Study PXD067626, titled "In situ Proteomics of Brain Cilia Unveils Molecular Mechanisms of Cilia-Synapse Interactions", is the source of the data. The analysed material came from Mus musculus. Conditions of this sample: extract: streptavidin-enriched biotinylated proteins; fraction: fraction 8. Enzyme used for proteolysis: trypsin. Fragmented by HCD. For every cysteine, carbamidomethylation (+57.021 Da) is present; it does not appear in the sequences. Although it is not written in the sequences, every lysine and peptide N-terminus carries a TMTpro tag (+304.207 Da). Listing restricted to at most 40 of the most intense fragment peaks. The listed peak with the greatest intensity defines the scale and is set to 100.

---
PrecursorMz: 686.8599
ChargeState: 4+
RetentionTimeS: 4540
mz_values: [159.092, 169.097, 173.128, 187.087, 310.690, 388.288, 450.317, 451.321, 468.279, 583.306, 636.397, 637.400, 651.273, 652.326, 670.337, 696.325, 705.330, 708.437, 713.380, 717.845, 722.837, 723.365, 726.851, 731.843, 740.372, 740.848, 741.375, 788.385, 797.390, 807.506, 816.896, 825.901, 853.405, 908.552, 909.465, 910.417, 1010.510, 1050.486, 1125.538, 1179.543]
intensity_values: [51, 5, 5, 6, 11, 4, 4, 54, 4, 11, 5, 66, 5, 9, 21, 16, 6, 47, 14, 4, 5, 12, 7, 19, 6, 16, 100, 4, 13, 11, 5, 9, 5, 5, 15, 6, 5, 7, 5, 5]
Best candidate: YDSAPATDGSGT(-h2o)ALGWTVAWK (weak, 45%); alternatively YDSAPATDGS(-h2o)GTALGWTVAWK (very weak, 35%)
Positional isomers that this scan does not fully resolve.
Protein match: Streptavidin (P22629) | Location: 84-104 | Organism: Streptomyces avidinii | Measured neutral mass: 2743.410 Da
Fragment ions, taking the likeliest candidate:
  159.092 imm. W
  169.097 int(AP)
  310.690 y(2)-NH3++
  451.321 y(1)
  468.279 b(1)
  583.306 b(2)
  637.400 y(2)
  652.326 b(3)-H2O
  670.337 b(3)
  708.437 y(3)
  713.380 a(4)
  723.365 b(4)-H2O
  741.375 b(4)
  807.506 y(4)
  908.552 y(5)
  909.465 b(6)
  1010.510 b(7)
  1125.538 b(8)